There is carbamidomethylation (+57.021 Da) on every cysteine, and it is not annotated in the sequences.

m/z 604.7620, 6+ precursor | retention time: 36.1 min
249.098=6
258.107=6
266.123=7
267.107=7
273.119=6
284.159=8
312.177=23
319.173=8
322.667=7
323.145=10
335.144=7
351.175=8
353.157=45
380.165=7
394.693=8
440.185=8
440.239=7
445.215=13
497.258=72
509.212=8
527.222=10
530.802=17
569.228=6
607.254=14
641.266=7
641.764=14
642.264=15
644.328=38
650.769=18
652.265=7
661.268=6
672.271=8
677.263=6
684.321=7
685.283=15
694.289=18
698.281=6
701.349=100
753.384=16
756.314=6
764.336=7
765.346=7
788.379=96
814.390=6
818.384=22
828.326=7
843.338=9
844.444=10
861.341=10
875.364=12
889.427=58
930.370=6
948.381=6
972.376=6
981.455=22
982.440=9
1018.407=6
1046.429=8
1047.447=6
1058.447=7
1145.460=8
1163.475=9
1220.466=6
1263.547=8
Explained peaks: 266.123 internal HQ | 273.119 internal SGQ | 312.177 y(2) | 322.667 y(5)++ | 323.145 internal GQH | 335.144 b(3)-H2O | 351.175 y(6)++ | 353.157 b(3) | 380.165 internal GQHG | 394.693 y(7)++ | 440.185 b(4) | 440.239 y(3) | 445.215 y(8)++ | 497.258 y(4) | 509.212 b(5)-H2O | 527.222 b(5) | 607.254 b(12)++ | 641.764 b(13)-H2O++ | 642.264 b(13)-NH3++ | 644.328 y(5) | 650.769 b(13)++ | 672.271 b(6)-H2O | 684.321 y(6)-NH3 | 685.283 b(14)-H2O++ | 694.289 b(14)++ | 701.349 y(6) | 765.346 y(15)++ | 788.379 y(7) | 875.364 b(8) | 889.427 y(8)
Top hit: SHQSSYGQHGSGSSQSSGYGQHGSSSGQTSGFGQHR 0.90
PTMs: none
Molecular formula: C145H211N53O58
Monoisotopic mass: 3622.5191 Da
Error: +2.6 ppm
Intensity explained: 70%
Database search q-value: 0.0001
Organism: Homo sapiens
Order not shown by the fragments: S1-Q3, Y6-Q8, H9-G12, Q15-Q21, H22-Q28, H35-R36

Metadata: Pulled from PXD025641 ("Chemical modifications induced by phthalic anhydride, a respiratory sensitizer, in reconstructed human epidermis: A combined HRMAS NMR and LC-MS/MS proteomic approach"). The sample under study is from Homo sapiens. Proteins were cut into peptides with trypsin. These spectra were measured on Q Exactive HF.